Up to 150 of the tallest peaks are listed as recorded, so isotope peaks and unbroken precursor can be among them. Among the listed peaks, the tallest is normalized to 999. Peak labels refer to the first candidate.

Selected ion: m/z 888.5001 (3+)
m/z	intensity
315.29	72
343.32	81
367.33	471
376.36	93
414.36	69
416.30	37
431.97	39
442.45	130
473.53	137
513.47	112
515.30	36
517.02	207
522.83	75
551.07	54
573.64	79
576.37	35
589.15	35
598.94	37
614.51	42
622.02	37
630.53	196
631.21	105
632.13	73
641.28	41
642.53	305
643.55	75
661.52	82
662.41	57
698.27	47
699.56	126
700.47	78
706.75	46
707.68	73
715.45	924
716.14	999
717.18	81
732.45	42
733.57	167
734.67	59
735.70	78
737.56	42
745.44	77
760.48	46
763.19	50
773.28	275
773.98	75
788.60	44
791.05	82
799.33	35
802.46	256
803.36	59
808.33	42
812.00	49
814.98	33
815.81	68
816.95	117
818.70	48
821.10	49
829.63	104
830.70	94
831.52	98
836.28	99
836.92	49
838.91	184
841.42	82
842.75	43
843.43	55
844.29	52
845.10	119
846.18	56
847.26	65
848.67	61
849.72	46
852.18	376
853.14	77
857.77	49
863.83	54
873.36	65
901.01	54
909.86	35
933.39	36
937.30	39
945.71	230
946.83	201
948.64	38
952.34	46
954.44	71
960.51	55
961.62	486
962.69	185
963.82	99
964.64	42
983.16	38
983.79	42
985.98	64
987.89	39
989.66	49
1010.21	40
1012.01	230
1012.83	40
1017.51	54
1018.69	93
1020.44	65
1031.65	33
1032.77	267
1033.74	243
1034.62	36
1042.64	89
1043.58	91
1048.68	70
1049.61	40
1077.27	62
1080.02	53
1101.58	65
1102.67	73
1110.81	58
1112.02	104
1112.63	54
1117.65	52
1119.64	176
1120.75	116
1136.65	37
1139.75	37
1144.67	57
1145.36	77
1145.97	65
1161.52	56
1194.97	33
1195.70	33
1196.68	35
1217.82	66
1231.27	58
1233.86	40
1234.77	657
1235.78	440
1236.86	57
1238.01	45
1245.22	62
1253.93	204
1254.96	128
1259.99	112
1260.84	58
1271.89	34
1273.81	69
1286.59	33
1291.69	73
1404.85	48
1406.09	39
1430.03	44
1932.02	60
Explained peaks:
mz,ion
376.36,y1+
733.57,y2+
367.33,y2++
848.67,y3+
945.71,y4+
473.53,y4++
1032.77,y5+
517.02,y5++
1145.97,y6+
1259.99,y7+
630.53,y7++
1430.03,y9+
715.45,y9++
773.28,y10++
852.18,y12++
983.16,y14++
1012.01,y15++
1112.02,y17++
343.32,b1+
442.45,b2+
513.47,b3+
642.53,b4+
699.56,b5+
961.62,b7+
1048.68,b8+
1119.64,b9+
1234.77,b10+
1291.69,b11+
1404.85,b12+
1144.67,b18++
643.55,b4+ isotope
734.67,y2+ isotope
962.69,b7+ isotope
1049.61,b8+ isotope
1120.75,b9+ isotope
1235.78,b10+ isotope
1260.84,y7+ isotope
Plausible peptides:
1. [TMT6plex]-LVAEGFDSAN[Deamidated]GINISPDK[TMT6plex]K[TMT6plex] (prob. 98%)
Modified residues: a TMT 6/10/11-plex tag on the N-terminus, deamidation on N10, a TMT 6/10/11-plex tag on K18 and a TMT 6/10/11-plex tag on K19
Formula: C110[13C]12H198N25[15N]3O37
Calculated monoisotopic mass: 2662.4786 Da
Precursor mass error: -0.1 ppm
Share of listed intensity explained: 47%
Bond coverage: 17 of 18
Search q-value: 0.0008
Protein: Serum paraoxonase/arylesterase 2 (Pon2, Q62086)
Organism: Mus musculus
Observed mass: 2662.478 Da
Residues the ladder does not order: F6-D7

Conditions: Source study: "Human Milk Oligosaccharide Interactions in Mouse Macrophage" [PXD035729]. The sample under study is from Mus musculus. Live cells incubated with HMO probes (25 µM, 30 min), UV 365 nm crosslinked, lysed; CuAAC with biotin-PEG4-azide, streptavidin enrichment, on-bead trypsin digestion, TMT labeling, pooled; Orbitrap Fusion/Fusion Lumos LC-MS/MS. Experimental condition: strain: RAW 264.7; material: macrophage cells; extract: streptavidin enrichment of probe-crosslinked proteins. Digestion of the proteins employed trypsin. Fragmentation method: CID. Fragment masses are of low resolution, good to about 0.5 m/z.